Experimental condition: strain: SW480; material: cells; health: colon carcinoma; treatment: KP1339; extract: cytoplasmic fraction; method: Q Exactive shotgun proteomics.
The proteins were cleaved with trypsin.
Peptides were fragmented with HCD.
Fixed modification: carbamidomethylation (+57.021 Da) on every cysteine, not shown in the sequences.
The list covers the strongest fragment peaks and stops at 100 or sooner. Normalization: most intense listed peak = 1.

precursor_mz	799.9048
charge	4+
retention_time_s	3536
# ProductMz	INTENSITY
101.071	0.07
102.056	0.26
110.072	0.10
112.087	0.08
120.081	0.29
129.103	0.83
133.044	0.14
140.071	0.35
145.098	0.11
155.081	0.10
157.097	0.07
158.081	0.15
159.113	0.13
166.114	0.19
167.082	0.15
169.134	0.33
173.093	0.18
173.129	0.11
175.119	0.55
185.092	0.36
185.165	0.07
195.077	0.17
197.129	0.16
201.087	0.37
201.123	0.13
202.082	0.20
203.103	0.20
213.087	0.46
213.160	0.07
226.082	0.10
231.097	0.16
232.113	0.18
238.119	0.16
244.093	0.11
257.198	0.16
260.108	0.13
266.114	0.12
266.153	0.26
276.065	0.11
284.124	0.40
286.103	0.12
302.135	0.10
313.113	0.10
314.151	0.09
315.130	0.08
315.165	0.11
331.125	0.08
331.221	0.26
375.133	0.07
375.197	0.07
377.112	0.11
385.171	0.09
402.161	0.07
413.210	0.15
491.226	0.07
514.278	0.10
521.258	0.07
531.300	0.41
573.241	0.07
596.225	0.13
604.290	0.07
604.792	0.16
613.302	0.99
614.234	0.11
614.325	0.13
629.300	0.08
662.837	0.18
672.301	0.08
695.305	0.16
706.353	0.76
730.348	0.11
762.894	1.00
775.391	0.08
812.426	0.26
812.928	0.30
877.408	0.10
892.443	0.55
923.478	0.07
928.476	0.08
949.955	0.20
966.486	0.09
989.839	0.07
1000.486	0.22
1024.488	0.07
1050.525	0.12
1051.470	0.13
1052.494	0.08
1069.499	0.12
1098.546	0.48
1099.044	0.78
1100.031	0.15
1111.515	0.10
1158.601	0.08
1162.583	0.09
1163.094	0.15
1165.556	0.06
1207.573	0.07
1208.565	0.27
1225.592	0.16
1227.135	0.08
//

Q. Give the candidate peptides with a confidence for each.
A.
#1 ETAENSLKKPVTDCVISVPSFFTDAERR	99%

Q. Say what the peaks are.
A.
762.894: y13²⁺
613.302: y10²⁺
1099.044: y19²⁺ isotope
706.353: y12²⁺
892.443: y15²⁺
175.119: y1
1098.546: y19²⁺
213.087: b2-H2O
531.300: y4
284.124: b3-H2O
201.087: int. AE
185.092: int. PS
169.134: int. PV-CO
812.928: y14²⁺ isotope
120.081: Imm-F
1208.565: y10-NH3
812.426: y14²⁺
102.056: a1
331.221: y2
266.153: y4²⁺
1000.486: y17²⁺
202.082: int. NS
949.955: y16²⁺
203.103: a2
166.114: y2²⁺
232.113: int. CV-CO
662.837: y11²⁺
173.093: int. TA
604.792: y10-NH3²⁺
695.305: int. PSFFTD
1225.592: y10
231.097: b2
197.129: int. PV
257.198: int. KK
167.082: int. PS-H2O
1163.094: y20²⁺ isotope
133.044: Imm-C(cam)
260.108: int. CV
201.123: int. SL
145.098: int. TA-CO
730.348: y6-NH3
173.129: int. SL-CO
276.065: int. DC
377.112: int. TDC
244.093: int. EN
315.165: int. NSL
514.278: y4-NH3
877.408: y7-NH3
302.135: b3
155.081: int. TA-H2O
226.082: int. EN-H2O
1111.515: y9-NH3
313.113: int. ENS-H2O
1162.583: y20²⁺
112.087: Imm-R-NH3
775.391: y20³⁺
331.125: int. ENS
672.301: int. PVTDCV
315.130: int. AEN
629.300: y5-NH3
375.133: int. DCV
1024.488: y8-NH3
402.161: int. AENS
604.290: y10-H2O²⁺
521.258: y8²⁺
157.097: int. PS-CO
185.165: int. VI-CO
213.160: int. VI

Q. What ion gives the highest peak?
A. m/z 762.894: y13²⁺, the last 13 residues (ISVPSFFTDAERR), charge 2+.

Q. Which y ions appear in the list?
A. y1, y2, y4, y8, y10, y11, y12, y13, y14, y15, y16, y17, y19 and y20.

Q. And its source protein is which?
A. Heat shock protein 105 kDa (HSPH1, Q92598), residues 127 to 154.